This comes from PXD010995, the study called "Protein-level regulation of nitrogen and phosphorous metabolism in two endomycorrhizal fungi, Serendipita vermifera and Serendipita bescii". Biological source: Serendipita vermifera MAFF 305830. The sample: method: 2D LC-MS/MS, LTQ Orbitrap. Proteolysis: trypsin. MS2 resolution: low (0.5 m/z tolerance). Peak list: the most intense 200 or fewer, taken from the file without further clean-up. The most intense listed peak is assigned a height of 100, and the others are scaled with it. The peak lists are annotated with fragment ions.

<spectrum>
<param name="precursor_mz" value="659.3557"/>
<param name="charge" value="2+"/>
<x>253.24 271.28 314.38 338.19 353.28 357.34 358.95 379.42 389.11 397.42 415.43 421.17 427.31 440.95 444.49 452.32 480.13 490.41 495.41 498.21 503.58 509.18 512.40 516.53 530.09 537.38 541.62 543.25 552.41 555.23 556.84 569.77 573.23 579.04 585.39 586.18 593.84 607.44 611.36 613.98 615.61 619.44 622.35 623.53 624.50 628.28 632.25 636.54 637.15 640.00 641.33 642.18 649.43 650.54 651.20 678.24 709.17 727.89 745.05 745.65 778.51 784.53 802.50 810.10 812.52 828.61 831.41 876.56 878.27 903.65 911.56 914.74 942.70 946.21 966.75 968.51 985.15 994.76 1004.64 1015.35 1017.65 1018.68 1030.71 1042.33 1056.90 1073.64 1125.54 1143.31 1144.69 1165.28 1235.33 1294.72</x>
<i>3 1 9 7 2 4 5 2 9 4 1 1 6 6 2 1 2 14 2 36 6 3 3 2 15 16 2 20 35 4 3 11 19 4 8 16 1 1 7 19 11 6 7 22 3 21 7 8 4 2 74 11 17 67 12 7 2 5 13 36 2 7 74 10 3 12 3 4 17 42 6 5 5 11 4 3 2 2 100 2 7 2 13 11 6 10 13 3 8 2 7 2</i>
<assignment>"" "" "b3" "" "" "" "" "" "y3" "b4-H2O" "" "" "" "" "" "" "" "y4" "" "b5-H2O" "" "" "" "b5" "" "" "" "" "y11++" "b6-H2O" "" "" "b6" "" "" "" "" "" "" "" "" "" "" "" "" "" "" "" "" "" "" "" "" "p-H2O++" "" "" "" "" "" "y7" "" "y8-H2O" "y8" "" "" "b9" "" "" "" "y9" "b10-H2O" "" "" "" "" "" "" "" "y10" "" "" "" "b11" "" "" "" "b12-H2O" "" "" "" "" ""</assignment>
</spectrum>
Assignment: DVVTTGPGTTTIR
Estimated probability: 0.99
Theoretical neutral mass: 1316.6936 Da; Precursor mass error: +2.5 ppm; Matched intensity: 48%; Bond coverage: 8 of 12; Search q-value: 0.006; Taxon: Serendipita vermifera; Precursor neutral mass: 1316.697 Da; Stretches of unproven order: D1-V2, P7-T9, I12-R13